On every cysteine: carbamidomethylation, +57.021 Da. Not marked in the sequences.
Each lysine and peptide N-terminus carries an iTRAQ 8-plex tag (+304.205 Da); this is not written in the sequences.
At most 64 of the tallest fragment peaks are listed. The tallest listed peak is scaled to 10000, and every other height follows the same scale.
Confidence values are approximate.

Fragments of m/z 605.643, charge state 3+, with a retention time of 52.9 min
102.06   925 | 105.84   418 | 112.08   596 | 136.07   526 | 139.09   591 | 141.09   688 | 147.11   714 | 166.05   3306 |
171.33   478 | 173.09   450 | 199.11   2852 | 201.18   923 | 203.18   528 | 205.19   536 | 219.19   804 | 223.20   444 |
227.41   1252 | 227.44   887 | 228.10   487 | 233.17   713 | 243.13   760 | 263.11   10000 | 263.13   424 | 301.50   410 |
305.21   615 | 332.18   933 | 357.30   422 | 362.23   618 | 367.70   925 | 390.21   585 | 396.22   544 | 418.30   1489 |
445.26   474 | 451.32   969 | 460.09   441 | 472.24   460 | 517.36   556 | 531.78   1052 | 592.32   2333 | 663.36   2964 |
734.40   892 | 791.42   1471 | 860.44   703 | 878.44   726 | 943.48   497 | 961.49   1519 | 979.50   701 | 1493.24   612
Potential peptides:
  GTEAAGSTFLEAIPM(+15.99), probability 95%
Modified residues: oxidation on M15 | Theoretical neutral mass: 1813.9075 Da | Explained intensity: 58% | Measured neutral mass: 1813.907 Da | Termini: one end was not made by the enzyme | Stretches of unproven order: T2-E3, F9-I13
What each peak is:
102.06   925 <E immonium> | 105.84   418 <unassigned> | 112.08   596 <unassigned> | 136.07   526 <unassigned> | 139.09   591 <unassigned> | 141.09   688 <unassigned> | 147.11   714 <unassigned> | 166.05   3306 <y1> |
171.33   478 <unassigned> | 173.09   450 <unassigned> | 199.11   2852 <y2-CH4SO> | 201.18   923 <unassigned> | 203.18   528 <unassigned> | 205.19   536 <unassigned> | 219.19   804 <unassigned> | 223.20   444 <unassigned> |
227.41   1252 <unassigned> | 227.44   887 <unassigned> | 228.10   487 <unassigned> | 233.17   713 <unassigned> | 243.13   760 <int(LE)> | 263.11   10000 <y2> | 263.13   424 <unassigned> | 301.50   410 <unassigned> |
305.21   615 <tag ion> | 332.18   933 <unassigned> | 357.30   422 <unassigned> | 362.23   618 <b1> | 367.70   925 <unassigned> | 390.21   585 <unassigned> | 396.22   544 <unassigned> | 418.30   1489 <unassigned> |
445.26   474 <unassigned> | 451.32   969 <unassigned> | 460.09   441 <unassigned> | 472.24   460 <unassigned> | 517.36   556 <unassigned> | 531.78   1052 <unassigned> | 592.32   2333 <b3> | 663.36   2964 <b4> |
734.40   892 <b5> | 791.42   1471 <b6> | 860.44   703 <b7-H2O> | 878.44   726 <b7> | 943.48   497 <unassigned> | 961.49   1519 <b8-H2O> | 979.50   701 <b8> | 1493.24   612 <unassigned>

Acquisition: The sample originates from Capra hircus. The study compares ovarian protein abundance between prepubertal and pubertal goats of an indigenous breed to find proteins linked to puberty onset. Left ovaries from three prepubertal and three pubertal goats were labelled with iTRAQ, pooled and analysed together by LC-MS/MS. Recorded for this sample: strain: Anhui white goat; material: ovary; itraq mix: prepubertal and pubertal ovaries. Protein cleavage by trypsin. Tandem mass spectra were obtained on Q Exactive HF.